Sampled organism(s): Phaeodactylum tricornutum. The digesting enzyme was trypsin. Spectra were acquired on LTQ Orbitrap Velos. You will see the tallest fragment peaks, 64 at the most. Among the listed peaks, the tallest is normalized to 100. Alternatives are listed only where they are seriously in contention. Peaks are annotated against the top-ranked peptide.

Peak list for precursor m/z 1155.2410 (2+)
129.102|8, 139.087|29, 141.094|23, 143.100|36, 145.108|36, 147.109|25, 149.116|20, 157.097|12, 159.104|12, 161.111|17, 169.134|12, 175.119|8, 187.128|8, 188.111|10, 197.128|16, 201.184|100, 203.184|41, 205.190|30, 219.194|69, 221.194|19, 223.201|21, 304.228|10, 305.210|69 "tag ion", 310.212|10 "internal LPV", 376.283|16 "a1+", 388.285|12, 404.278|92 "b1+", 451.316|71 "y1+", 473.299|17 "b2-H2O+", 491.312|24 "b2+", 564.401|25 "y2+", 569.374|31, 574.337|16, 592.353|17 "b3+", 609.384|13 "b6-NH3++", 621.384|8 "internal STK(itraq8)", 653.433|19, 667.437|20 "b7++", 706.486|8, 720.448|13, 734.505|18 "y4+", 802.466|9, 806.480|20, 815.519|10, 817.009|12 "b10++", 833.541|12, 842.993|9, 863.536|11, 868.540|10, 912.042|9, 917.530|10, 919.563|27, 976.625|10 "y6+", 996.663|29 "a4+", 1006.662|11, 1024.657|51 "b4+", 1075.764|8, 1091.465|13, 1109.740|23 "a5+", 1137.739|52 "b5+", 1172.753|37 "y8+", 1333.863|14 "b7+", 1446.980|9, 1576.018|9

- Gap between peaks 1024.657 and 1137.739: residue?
  Observed difference: 113.082. Matching residue: leucine or isoleucine (L/I). Residue mass: 113.084.

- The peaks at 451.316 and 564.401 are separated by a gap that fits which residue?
  The two peaks differ by 113.085; this matches leucine or isoleucine (L/I), residue mass 113.084.

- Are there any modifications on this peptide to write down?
  Yes. On the peptide: an iTRAQ 8-plex tag on the N-terminus, an iTRAQ 8-plex tag on K4 and an iTRAQ 8-plex tag on K13.

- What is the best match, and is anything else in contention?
  (itraq8)-VSTK(itraq8)LPVIEGLLK(itraq8)
P(correct): 99%

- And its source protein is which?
  Phosphoglycerate kinase (PTTT1_LOCUS21198, A0A8J9S5R0), residues 230 to 242.